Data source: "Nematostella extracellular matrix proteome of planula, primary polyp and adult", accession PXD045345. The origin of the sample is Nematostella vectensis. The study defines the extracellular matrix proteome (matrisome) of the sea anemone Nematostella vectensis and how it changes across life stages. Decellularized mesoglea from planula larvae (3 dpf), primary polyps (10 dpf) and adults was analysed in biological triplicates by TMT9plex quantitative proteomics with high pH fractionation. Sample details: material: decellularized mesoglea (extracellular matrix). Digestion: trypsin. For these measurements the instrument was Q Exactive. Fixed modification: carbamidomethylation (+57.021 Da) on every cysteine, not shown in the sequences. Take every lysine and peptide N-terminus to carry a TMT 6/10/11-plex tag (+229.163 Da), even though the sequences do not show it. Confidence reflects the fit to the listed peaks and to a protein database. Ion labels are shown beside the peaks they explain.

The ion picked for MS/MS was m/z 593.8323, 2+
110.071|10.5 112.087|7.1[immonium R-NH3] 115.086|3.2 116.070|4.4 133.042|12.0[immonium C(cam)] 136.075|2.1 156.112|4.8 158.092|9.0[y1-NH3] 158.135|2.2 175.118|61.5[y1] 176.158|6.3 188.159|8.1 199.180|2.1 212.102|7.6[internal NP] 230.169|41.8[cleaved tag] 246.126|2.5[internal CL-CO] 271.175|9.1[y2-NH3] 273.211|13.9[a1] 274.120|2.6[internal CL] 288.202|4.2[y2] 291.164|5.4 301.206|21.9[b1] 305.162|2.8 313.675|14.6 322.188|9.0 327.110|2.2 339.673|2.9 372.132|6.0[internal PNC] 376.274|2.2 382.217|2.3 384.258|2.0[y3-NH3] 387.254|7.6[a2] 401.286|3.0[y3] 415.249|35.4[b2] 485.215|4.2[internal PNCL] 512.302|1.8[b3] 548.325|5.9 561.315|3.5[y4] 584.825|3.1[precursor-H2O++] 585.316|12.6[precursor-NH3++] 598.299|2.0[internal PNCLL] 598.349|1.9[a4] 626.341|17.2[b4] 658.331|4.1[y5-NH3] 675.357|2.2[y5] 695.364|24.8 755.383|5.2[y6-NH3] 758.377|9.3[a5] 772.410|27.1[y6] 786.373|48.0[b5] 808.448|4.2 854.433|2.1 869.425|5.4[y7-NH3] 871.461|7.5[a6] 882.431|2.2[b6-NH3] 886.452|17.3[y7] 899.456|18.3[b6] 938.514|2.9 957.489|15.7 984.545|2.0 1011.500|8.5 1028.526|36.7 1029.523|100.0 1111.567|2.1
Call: ANPNCLLR
Posterior probability: 0.99
Elemental formula: C47[13C]4H88N15[15N]O14S | Error: +0.8 ppm | Intensity explained: 60% | Bonds covered: 7 of 7 | Source protein: Three-domain arginine kinase (I0FXI8) | Position in protein: 41-48 | Species: Nematostella vectensis | Order taken from the database: none